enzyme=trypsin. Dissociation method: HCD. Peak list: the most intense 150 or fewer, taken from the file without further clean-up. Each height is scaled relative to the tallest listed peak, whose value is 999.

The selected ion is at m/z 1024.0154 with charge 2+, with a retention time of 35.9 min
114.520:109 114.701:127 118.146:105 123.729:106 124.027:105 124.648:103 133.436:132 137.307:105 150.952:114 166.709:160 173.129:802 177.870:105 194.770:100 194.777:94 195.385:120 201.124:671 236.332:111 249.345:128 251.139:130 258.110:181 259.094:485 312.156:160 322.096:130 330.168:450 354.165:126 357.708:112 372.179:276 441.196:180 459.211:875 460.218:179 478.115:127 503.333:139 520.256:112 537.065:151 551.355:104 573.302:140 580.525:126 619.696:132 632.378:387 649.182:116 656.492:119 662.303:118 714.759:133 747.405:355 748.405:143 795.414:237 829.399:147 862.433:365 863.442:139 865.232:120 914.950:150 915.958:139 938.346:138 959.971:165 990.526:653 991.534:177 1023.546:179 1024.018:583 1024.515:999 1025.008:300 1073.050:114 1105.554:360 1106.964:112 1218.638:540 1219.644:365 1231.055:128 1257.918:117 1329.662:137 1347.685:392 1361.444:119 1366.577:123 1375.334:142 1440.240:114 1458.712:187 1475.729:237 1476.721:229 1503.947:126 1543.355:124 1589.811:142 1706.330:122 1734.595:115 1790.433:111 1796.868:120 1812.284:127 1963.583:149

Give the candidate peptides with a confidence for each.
{"SIQ(+0.98)EIQELDKDDESLRK": 0.99}

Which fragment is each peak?
173.129: a2 | 201.124: b2 | 258.110: int(QE) | 259.094: int(Q(+0.98)E) | 312.156: b3-H2O | 330.168: b3 | 372.179: int(IQ(+0.98)E) | 441.196: b4-H2O | 459.211: b4 | 460.218: b4 13C | 503.333: y4 | 632.378: y5 | 747.405: y6 | 748.405: y6 13C | 829.399: b7 | 862.433: y7 | 863.442: y7 13C | 914.950: y15-H2O^2+ | 990.526: y8 | 991.534: y8 13C | 1024.018: parent^2+ | 1024.515: parent^2+ 13C | 1025.008: parent^2+ 13C2 | 1105.554: y9 | 1218.638: y10 | 1219.644: y10 13C | 1329.662: y11-H2O | 1347.685: y11 | 1458.712: y12-NH3 | 1475.729: y12 | 1476.721: y12 13C